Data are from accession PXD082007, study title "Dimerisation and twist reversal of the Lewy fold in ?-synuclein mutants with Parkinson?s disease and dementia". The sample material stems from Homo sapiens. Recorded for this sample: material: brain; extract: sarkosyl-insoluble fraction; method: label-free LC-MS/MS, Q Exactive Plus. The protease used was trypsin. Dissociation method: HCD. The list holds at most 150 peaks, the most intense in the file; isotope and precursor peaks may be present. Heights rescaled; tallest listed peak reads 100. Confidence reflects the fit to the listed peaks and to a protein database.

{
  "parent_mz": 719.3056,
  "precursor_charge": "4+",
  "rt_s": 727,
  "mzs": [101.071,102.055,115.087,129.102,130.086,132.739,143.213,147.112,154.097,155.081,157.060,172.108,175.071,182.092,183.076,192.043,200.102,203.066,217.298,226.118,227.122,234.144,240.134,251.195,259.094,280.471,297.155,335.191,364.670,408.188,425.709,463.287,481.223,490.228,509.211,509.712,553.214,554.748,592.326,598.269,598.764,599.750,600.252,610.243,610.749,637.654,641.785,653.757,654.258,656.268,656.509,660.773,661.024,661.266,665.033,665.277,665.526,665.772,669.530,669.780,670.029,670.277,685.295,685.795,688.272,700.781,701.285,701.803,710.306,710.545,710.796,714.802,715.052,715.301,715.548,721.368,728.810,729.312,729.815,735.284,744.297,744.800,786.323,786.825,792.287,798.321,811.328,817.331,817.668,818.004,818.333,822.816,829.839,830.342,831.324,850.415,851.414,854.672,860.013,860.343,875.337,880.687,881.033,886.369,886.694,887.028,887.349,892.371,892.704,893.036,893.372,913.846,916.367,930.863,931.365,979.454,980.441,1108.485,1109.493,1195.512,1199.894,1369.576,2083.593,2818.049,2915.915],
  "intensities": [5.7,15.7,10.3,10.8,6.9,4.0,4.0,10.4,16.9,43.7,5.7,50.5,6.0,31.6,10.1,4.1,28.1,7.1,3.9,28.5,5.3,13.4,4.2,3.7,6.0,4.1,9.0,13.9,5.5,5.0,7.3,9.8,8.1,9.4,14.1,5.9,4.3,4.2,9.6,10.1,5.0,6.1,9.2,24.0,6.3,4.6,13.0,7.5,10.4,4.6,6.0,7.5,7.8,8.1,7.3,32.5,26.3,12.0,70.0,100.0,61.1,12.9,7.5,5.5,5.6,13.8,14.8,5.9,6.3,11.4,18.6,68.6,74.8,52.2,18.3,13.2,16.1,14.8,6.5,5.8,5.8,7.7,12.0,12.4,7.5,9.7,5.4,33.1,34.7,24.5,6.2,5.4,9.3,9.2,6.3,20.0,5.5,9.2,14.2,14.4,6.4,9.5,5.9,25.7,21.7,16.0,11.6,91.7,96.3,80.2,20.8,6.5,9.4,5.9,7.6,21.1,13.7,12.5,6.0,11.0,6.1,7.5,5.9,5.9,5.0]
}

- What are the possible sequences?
  QAPQGSRDSSSDSDSSSSEEEEEKTSK
Confidence in the match: 0.99

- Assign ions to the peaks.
  147.112 y_1; 234.144 y_2; 335.191 y_3; 463.287 y_4; 592.326 y_5; 721.368 y_6; 850.415 y_7; 425.709 y_7 2+; 979.454 y_8; 490.228 y_8 2+; 1108.485 y_9; 554.748 y_9 2+; 1195.512 y_10; 598.269 y_10 2+; 641.785 y_11 2+; 1369.576 y_12; 685.295 y_12 2+; 728.810 y_13 2+; 786.323 y_14 2+; 829.839 y_15 2+; 887.349 y_16 2+; 930.863 y_17 2+; 798.321 y_22 3+; 817.331 y_23 3+; 860.013 y_24 3+; 892.371 y_25 3+; 669.530 y_25 4+; 200.102 b_2; 297.155 b_3; 881.033 b_25 3+; 129.102 y_1-H2O; 130.086 y_1-NH3; 481.223 y_8-H2O 2+; 182.092 b_2-H2O; 183.076 b_2-NH3; 408.188 b_4-NH3; 599.750 b_12-H2O 2+; 600.252 b_12-NH3 2+; 700.781 b_14-H2O 2+; 701.285 b_14-NH3 2+; 744.297 b_15-H2O 2+; 744.800 b_15-NH3 2+; 831.324 b_17-H2O 2+; 875.337 b_18-NH3 2+; 101.071 a_1; 172.108 a_2; 714.802 precursor-H2O 4+; 715.052 precursor-NH3 4+; 157.060 internal SS-H2O; 175.071 internal SS; 203.066 internal DS; 226.118 internal PQ; 102.055 Imm-E; 227.122 internal PQ 13C; 669.780 y_25 4+ 13C; 670.029 y_25 4+ 13C2; 670.277 y_25 4+ 13C3; 685.795 y_12 2+ 13C; 715.301 precursor-NH3 4+ 13C; 715.548 precursor-NH3 4+ 13C2; 729.312 y_13 2+ 13C; 729.815 y_13 2+ 13C2; 786.825 y_14 2+ 13C; 817.668 y_23 3+ 13C; 818.004 y_23 3+ 13C2; 818.333 y_23 3+ 13C3; 830.342 y_15 2+ 13C; 851.414 y_7 13C; 860.343 y_24 3+ 13C; 892.704 y_25 3+ 13C; 893.036 y_25 3+ 13C2; 893.372 y_25 3+ 13C3; 931.365 y_17 2+ 13C; 1109.493 y_9 13C